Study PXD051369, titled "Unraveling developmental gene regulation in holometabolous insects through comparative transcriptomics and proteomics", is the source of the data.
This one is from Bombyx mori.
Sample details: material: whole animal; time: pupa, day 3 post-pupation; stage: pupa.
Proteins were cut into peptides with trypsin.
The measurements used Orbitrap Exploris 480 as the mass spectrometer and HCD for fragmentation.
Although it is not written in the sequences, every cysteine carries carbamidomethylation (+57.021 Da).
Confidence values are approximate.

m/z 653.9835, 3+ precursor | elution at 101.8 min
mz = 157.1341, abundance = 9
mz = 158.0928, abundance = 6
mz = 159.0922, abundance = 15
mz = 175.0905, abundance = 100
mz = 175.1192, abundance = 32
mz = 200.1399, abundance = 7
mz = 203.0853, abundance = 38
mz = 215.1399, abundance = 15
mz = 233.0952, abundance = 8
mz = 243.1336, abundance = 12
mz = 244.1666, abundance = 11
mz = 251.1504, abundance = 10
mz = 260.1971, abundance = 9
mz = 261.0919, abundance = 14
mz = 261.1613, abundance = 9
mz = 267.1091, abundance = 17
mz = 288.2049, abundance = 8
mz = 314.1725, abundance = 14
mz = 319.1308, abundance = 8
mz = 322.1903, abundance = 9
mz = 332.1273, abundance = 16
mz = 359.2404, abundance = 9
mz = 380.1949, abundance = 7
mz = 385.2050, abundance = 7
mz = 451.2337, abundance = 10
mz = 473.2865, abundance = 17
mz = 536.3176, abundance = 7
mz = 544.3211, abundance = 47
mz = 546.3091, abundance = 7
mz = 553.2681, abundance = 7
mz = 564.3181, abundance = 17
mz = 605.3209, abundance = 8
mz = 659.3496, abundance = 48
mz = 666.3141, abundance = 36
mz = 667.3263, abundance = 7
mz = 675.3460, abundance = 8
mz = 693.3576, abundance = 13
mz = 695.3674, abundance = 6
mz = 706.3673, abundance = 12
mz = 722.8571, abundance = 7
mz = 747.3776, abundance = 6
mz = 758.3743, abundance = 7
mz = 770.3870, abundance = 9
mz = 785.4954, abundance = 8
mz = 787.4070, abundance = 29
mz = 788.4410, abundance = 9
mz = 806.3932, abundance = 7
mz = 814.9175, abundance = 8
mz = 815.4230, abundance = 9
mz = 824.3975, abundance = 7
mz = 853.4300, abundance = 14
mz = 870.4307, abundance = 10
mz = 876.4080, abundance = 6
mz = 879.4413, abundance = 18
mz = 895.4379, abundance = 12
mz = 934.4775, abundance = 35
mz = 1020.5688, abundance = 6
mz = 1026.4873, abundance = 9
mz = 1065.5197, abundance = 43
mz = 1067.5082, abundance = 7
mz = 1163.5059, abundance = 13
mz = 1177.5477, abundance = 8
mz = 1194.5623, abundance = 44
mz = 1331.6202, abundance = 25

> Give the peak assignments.
175.12  y1
288.20  y2
359.24  y3
473.29  y4
544.32  y5
659.35  y6
787.41  y7
934.48  y8
1065.52  y9
1194.56  y10
1331.62  y11
666.31  y11++
722.86  y12++
758.37  y13++
814.92  y14++
879.44  y15++
203.09  b2
332.13  b3
895.44  b8
1026.49  b9
158.09  y1-NH3
770.39  y7-NH3
385.21  y7-H2O++
870.43  y15-H2O++
175.09  a2
215.14  int. EL-CO
233.10  int. ME-CO
243.13  int. EL
251.15  int. LH
261.09  int. ME
267.11  int. HE
314.17  int. ELA
322.19  int. ALH
380.19  int. LHE
451.23  int. ALHE
815.42  y14++ M+1

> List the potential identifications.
{"AMELALHEMFQDANALR": 0.99}

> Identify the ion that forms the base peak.
The ion a2 gives the peak at m/z 175.0905; it corresponds to the first 2 residues (AM), charge 1+, minus CO.

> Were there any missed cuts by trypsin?
Zero.